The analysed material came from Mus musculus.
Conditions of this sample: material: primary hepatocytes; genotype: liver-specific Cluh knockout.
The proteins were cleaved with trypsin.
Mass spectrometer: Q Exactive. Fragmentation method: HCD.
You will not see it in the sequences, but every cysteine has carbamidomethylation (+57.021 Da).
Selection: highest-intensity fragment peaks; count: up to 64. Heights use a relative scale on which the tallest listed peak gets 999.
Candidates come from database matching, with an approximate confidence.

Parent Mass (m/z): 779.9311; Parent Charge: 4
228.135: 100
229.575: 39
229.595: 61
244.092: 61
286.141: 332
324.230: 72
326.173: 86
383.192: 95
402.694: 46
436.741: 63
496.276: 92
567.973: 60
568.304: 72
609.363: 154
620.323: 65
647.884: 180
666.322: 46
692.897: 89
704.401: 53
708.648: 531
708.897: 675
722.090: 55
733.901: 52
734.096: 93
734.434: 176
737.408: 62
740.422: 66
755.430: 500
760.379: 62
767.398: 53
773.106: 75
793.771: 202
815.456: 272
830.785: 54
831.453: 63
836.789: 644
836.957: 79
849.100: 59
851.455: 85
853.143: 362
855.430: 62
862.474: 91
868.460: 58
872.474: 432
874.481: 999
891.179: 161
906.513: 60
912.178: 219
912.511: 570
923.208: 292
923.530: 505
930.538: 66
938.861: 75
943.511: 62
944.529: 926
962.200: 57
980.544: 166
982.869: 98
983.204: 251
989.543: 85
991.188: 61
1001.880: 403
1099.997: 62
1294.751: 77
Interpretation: LGDPLLEDTRM[+15.9949]GPLINAPHLERVLGFVK
Assignment confidence: fairly confident
Not ruled out: -
Mods: oxidation on M11
Elemental formula: C140H230N38O40S
Share of listed intensity explained: 63%
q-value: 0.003
Protein: 4-trimethylaminobutyraldehyde dehydrogenase (Aldh9a1, Q9JLJ2)
Taxon: Mus musculus
Residues the ladder does not order: T9-M11, G12-I15, N16-A17, P18-K28
Assignments:
  1294.751 y(11)
  647.884 y(11)²⁺
  740.422 y(13)²⁺
  930.538 y(17)²⁺
  755.430 y(20)³⁺
  793.771 y(21)³⁺
  836.789 y(22)³⁺
  874.481 y(23)³⁺
  912.178 y(24)³⁺
  944.529 y(25)³⁺
  708.648 y(25)⁴⁺
  982.869 y(26)³⁺
  737.408 y(26)⁴⁺
  1001.880 y(27)³⁺
  286.141 b(3)
  383.192 b(4)
  496.276 b(5)
  609.363 b(6)
  228.135 IN internal
  324.230 PLL internal
  326.173 DPL internal
  708.897 y(25)⁴⁺ 13C
  912.511 y(24)³⁺ 13C
  983.204 y(26)³⁺ 13C